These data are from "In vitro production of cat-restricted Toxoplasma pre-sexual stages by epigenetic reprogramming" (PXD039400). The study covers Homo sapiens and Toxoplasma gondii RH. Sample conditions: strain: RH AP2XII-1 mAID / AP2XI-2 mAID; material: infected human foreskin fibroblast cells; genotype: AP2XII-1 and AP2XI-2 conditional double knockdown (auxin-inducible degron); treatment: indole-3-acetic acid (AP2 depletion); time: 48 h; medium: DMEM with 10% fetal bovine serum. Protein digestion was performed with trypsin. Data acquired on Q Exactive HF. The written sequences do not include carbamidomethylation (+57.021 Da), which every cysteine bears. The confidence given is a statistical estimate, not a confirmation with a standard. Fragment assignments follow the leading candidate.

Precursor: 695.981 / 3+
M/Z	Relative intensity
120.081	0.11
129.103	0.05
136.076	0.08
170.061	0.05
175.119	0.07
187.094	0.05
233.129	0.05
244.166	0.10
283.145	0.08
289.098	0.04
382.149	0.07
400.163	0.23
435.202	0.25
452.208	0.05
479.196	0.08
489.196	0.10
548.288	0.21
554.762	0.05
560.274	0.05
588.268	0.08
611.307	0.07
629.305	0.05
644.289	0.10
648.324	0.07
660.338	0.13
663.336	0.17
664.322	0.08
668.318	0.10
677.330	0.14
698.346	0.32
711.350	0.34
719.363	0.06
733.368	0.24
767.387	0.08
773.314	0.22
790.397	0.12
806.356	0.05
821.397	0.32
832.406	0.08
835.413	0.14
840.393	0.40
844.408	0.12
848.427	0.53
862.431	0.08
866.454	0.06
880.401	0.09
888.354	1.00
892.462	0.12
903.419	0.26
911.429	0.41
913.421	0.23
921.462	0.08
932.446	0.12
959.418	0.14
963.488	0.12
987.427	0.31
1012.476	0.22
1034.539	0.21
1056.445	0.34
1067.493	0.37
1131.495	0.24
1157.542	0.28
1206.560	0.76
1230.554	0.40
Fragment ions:
y3 435.20
y4 548.29
y5 711.35
y6 840.39
y7 911.43
y8 1012.48
b3 400.16
b5 644.29
b7 888.35
b8 987.43
y1-H2O 129.10
y15-H2O 2+ 903.42
b3-H2O 382.15
b9-H2O 1056.45
int. PFED 489.20
int. PFEDV 588.27
Imm-F 120.08
Imm-Y 136.08
Proposed peptide: DFHPFEDVSTAEYLCQK (0.99)
Chemical formula: C93H132N22O31S; Matched intensity: 39%; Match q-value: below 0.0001; Protein: Ribosome production factor 2 homolog (BN1205_023120, B9PGI1); Protein positions: 75-91; Observed mass: 2084.921 Da